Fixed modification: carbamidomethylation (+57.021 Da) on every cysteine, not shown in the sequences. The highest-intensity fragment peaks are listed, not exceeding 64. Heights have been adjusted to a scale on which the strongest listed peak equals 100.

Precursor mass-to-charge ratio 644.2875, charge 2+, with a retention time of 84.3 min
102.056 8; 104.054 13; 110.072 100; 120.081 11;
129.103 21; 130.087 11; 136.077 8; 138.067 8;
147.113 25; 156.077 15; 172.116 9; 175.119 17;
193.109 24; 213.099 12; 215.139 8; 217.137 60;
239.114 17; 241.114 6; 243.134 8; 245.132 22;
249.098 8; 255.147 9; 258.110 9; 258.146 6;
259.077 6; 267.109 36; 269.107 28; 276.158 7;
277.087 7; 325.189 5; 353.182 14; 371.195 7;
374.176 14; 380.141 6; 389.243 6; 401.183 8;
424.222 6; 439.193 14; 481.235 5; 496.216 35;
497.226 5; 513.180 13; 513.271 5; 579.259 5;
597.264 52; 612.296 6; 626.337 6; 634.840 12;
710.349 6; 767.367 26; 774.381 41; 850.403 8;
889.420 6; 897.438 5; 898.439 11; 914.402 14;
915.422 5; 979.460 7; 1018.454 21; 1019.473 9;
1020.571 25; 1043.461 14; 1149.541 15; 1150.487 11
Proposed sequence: MLEM[Oxidation]GITGPEGH
Confidence: 0.99
Alternatives: nothing close
Modifications: oxidation on M4; Molecular formula: C53H86N14O19S2; Error: -2.4 ppm; Intensity explained: 47%; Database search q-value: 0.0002; Protein: Dihydropyrimidinase-related protein 3 (DPYSL3, Q14195); Location: 212-223; Protein's organism: Homo sapiens; Neutral mass: 1286.560 Da; Cleavage: one end was not made by the enzyme; Order not fixed by the main ion series: M1-L2, P9-E10
Ion assignments:
102.056 8 [imm E]; 104.054 13 [imm M]; 110.072 100 [imm H]; 120.081 11 [n/a];
129.103 21 [n/a]; 130.087 11 [n/a]; 136.077 8 [n/a]; 138.067 8 [y1-H2O];
147.113 25 [n/a]; 156.077 15 [y1]; 172.116 9 [n/a]; 175.119 17 [n/a];
193.109 24 [n/a]; 213.099 12 [y2]; 215.139 8 [int IT]; 217.137 60 [a2];
239.114 17 [n/a]; 241.114 6 [n/a]; 243.134 8 [int LE]; 245.132 22 [b2];
249.098 8 [n/a]; 255.147 9 [n/a]; 258.110 9 [n/a]; 258.146 6 [n/a];
259.077 6 [int EM[Oxidation]-H2O]; 267.109 36 [n/a]; 269.107 28 [n/a]; 276.158 7 [n/a];
277.087 7 [int EM[Oxidation]]; 325.189 5 [n/a]; 353.182 14 [n/a]; 371.195 7 [n/a];
374.176 14 [b3]; 380.141 6 [n/a]; 389.243 6 [n/a]; 401.183 8 [n/a];
424.222 6 [n/a]; 439.193 14 [y4]; 481.235 5 [n/a]; 496.216 35 [y5];
497.226 5 [n/a]; 513.180 13 [n/a]; 513.271 5 [n/a]; 579.259 5 [y6-H2O];
597.264 52 [y6]; 612.296 6 [n/a]; 626.337 6 [n/a]; 634.840 12 [n/a];
710.349 6 [y7]; 767.367 26 [y8]; 774.381 41 [n/a]; 850.403 8 [y9-CH4SO];
889.420 6 [n/a]; 897.438 5 [n/a]; 898.439 11 [n/a]; 914.402 14 [y9];
915.422 5 [n/a]; 979.460 7 [n/a]; 1018.454 21 [n/a]; 1019.473 9 [n/a];
1020.571 25 [n/a]; 1043.461 14 [y10]; 1149.541 15 [n/a]; 1150.487 11 [n/a]

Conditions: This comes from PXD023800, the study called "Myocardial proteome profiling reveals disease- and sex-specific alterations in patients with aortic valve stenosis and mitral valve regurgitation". The biological material was derived from Homo sapiens. The sample: run type: pooled QC; method: Q Exactive HF-X, label-free data-dependent acquisition, unfractionated. Enzyme used for proteolysis: trypsin. Ion dissociation was performed by HCD.